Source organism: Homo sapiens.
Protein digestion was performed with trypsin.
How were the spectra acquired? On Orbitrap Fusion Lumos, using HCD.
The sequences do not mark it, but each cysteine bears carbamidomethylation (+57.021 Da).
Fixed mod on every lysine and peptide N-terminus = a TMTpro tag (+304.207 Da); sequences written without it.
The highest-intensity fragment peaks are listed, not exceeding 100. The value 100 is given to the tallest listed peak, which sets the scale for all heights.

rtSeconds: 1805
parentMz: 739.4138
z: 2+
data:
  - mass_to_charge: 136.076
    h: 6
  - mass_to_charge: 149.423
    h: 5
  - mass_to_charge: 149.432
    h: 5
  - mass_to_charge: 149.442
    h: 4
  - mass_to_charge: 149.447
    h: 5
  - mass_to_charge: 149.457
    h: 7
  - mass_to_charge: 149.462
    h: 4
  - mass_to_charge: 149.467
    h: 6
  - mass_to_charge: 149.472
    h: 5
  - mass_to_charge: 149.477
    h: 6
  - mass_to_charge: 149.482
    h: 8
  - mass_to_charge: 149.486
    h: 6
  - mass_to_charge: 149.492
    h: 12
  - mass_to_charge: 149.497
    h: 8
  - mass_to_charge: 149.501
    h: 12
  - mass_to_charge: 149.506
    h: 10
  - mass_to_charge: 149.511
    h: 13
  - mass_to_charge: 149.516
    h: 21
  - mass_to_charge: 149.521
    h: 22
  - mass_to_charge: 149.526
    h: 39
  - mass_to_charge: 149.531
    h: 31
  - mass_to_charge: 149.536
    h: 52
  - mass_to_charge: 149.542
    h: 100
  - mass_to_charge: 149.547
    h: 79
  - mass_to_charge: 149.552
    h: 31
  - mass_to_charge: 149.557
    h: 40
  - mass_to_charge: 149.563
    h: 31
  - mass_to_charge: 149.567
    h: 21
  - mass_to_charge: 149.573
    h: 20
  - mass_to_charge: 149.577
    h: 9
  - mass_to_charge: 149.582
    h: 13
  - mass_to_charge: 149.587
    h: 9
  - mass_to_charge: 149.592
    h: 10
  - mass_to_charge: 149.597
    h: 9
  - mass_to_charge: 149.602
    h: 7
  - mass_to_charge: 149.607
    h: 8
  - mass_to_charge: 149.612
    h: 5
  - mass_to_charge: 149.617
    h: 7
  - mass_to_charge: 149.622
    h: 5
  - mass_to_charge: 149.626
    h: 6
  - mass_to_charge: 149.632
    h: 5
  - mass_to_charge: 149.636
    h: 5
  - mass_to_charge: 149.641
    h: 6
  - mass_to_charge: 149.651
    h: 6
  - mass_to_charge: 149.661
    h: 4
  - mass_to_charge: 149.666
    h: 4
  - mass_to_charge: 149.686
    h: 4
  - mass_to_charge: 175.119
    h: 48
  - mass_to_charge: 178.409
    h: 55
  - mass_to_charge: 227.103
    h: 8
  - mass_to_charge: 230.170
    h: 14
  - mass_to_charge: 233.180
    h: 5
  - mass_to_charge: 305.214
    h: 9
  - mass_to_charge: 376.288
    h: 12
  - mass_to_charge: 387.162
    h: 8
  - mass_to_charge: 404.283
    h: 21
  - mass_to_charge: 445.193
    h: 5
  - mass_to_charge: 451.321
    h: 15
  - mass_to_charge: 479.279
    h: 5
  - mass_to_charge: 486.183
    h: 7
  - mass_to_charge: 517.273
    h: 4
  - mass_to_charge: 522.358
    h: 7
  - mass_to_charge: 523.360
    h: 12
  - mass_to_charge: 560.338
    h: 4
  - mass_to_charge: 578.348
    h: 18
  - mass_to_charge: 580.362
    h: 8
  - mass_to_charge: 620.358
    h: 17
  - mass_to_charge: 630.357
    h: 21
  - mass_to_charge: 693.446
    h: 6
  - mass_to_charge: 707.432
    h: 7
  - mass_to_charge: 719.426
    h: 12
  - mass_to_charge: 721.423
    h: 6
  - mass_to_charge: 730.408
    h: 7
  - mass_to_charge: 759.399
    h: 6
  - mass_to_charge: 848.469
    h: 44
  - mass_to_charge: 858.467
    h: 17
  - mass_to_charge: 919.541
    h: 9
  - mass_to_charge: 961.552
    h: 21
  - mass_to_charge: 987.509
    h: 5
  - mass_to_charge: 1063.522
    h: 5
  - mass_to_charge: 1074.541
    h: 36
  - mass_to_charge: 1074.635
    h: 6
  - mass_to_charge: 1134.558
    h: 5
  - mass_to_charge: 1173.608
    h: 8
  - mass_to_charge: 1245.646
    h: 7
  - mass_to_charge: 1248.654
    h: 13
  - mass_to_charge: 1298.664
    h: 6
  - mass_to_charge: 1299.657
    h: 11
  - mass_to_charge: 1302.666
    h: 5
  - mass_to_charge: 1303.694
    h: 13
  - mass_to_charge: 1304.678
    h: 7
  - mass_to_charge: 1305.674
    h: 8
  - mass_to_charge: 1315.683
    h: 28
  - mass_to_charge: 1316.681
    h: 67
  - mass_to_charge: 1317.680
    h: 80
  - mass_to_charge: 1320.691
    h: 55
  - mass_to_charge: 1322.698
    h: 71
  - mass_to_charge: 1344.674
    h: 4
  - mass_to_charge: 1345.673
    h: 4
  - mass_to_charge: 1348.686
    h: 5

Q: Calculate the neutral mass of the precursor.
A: 1476.813 Da, obtained as 2 × (m/z − 1.00728).

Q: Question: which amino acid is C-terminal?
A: Arginine, i.e. R.

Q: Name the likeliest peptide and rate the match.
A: VSEVEIINDR
Conf.: 0.99

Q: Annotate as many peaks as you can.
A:
175.119	y1
517.273	y4
630.357	y5
759.399	y6
858.467	y7
987.509	y8
1074.541	y9
404.283	b1
620.358	b3
719.426	b4
848.469	b5
961.552	b6
1074.635	b7
1303.694	b9
387.162	y3-NH3
376.288	a1
730.408	precursor-H2O++
305.214	tag ion

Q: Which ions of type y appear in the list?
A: y1, y4, y5, y6, y7, y8 and y9.